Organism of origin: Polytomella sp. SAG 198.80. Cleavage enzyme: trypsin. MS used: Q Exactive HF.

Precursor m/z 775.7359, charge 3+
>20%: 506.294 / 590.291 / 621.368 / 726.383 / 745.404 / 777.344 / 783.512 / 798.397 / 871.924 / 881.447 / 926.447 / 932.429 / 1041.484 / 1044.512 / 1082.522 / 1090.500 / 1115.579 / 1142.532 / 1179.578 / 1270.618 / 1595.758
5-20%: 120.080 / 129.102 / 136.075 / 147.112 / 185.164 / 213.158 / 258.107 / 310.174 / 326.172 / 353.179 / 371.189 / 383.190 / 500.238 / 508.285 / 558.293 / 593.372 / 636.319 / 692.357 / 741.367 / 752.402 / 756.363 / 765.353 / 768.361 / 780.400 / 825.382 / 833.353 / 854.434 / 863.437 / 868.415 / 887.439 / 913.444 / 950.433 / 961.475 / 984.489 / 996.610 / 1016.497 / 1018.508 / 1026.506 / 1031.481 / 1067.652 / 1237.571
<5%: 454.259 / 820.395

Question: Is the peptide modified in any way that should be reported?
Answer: No reportable modification.

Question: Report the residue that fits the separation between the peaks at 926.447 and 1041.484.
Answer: Gap 115.037: aspartate (D), residue mass 115.027.

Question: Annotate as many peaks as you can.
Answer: {"1142.532": "y10", "798.397": "y14 2+", "506.294": "y4", "871.924": "y15 2+", "1041.484": "y9", "926.447": "y8", "1270.618": "y11", "726.383": "y6", "371.189": "internal LEQ", "310.174": "y2", "692.357": "y12 2+", "185.164": "a2", "136.075": "immonium Y", "213.158": "b2", "129.102": "y1-H2O", "353.179": "internal LEQ-H2O", "258.107": "internal AEG", "120.080": "immonium F", "326.172": "internal PDL", "147.112": "y1"}

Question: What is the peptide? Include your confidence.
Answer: VLEQLFPDLKTDAEGYPVYK
ID confidence: very strong, 99%

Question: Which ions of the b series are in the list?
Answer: b2.

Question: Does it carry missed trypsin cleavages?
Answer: missed=1; after K10.

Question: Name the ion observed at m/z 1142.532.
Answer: The peak at m/z 1142.532 belongs to y10, i.e. the last 10 residues (TDAEGYPVYK), charge 1+.

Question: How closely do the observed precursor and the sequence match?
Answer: Against the calculated m/z of 775.7386, the error is -3.5 ppm.